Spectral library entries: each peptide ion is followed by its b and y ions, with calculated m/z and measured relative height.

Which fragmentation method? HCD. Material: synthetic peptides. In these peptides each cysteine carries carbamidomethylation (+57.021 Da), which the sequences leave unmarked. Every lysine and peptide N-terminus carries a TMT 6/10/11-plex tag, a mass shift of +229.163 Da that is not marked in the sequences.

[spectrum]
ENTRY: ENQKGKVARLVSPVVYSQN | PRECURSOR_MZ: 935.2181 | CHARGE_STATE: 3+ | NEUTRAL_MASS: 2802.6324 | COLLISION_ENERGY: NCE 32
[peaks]
133.061 = 0.14 [y1]
261.119 = 0.37 [y2]
348.151 = 0.34 [y3]
359.213 = 0.07 [b1]
511.215 = 0.19 [y4]
610.283 = 0.04 [y5]
686.929 = 0.08 [b6²⁺]
736.464 = 0.05 [b7²⁺]
806.404 = 0.08 [y7]
850.033 = 0.05 [b9²⁺]
906.575 = 0.10 [b10²⁺]
923.541 = 0.14 [y15²⁺]
956.109 = 0.22 [b11²⁺]
999.625 = 0.27 [b12²⁺]
1048.151 = 0.04 [b13²⁺]
1097.686 = 0.82 [b14²⁺]
1147.220 = 1.00 [b15²⁺]
1228.751 = 0.45 [b16²⁺]
1272.267 = 0.25 [b17²⁺]

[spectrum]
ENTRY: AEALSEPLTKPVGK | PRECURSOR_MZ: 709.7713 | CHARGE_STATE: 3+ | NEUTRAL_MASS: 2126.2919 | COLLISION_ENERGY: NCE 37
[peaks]
301.207 = 0.22 [b1]
315.213 = 0.02 [y4²⁺]
376.276 = 0.11 [y1]
430.250 = 0.37 [b2]
433.297 = 0.34 [y2]
493.842 = 0.18 [y5²⁺]
501.287 = 0.35 [b3]
532.366 = 0.08 [y3]
544.366 = 0.19 [y6²⁺]
600.908 = 0.02 [y7²⁺]
614.371 = 0.28 [b4]
629.418 = 1.00 [y4]
649.434 = 0.52 [y8²⁺]
701.403 = 0.19 [b5]
713.955 = 0.05 [y9²⁺]
749.948 = 0.27 [b10²⁺]
757.471 = 0.09 [y10²⁺]
798.474 = 0.02 [b11²⁺]
814.013 = 0.04 [y11²⁺]
830.446 = 0.35 [b6]
848.008 = 0.04 [b12²⁺]
849.532 = 0.06 [y12²⁺]
876.519 = 0.01 [b13²⁺]
914.053 = 0.04 [y13²⁺]
927.498 = 0.03 [b7]
1040.583 = 0.05 [b8]
1087.724 = 0.04 [y6]
1200.808 = 0.01 [y7]
1297.861 = 0.07 [y8]
1513.935 = 0.02 [y10]

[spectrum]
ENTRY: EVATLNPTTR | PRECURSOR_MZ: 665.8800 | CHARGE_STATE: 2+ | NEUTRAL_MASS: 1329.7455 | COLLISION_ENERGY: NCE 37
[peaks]
175.119 = 0.52 [y1]
276.167 = 0.10 [y2]
359.213 = 0.87 [b1]
458.281 = 0.40 [b2]
474.267 = 0.35 [y4]
529.318 = 0.50 [b3]
588.310 = 0.15 [y5]
630.366 = 0.82 [b4]
701.394 = 0.16 [y6]
743.450 = 0.58 [b5]
802.442 = 0.23 [y7]
857.493 = 1.00 [b6]
873.479 = 0.49 [y8]
954.546 = 0.05 [b7]
972.547 = 0.63 [y9]
1055.593 = 0.04 [b8]